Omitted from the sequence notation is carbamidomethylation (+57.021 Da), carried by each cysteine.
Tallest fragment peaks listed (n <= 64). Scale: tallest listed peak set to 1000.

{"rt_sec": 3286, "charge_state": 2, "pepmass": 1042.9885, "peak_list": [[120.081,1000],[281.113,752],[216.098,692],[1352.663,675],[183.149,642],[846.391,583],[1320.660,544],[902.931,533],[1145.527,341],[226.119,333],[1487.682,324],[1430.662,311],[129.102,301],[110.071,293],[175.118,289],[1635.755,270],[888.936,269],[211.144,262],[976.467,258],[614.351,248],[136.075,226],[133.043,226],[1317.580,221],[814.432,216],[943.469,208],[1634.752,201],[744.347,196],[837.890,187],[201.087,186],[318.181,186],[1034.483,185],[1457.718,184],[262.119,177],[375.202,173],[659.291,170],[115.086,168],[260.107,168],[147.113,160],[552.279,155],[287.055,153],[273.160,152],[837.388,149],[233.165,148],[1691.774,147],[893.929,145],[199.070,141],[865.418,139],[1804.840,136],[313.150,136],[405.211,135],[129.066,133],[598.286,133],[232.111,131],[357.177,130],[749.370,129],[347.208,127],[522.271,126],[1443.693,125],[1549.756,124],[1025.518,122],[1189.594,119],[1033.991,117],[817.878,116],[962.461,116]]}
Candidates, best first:
#1 KKEEVAEESDGDLGFGLFD: 99%
Chemical formula: C91H137N21O35 | Theoretical neutral mass: 2083.9586 Da | Precursor mass error: +1.8 ppm | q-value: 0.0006 | Stretches of unproven order: K1-V5, A6-E7, S9-D10, G11-D12
Fragment annotation:
- imm F, 120.081
- y2, 281.113
- b16++, 846.391
- b17++, 902.931
- b10, 1145.527
- b14, 1487.682
- b13, 1430.662
- b15 13C, 1635.755
- b18++, 976.467
- b5, 614.351
- b12, 1317.580
- b7, 814.432
- b8, 943.469
- b15, 1634.752
- b14++, 744.347
- b16-H2O++ 13C, 837.890
- int. AE, 201.087
- int. LGF, 318.181
- int. GFG, 262.119
- int. LGFG, 375.202
- b12++, 659.291
- b16-H2O++, 837.388
- b16, 1691.774
- b17-H2O++, 893.929
- b17, 1804.840
- y5, 598.286
- b15++, 817.878

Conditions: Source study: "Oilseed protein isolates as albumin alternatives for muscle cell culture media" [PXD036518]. Experimental condition: organism: Brassica napus; material: rapeseed protein isolate; extract: alkaline extraction, acid precipitation, soluble at pH 7.2, ultrafiltration 3 kDa. Enzyme used for proteolysis: trypsin. The fragmentation method was HCD, and the measurements were made on Orbitrap Exploris 480.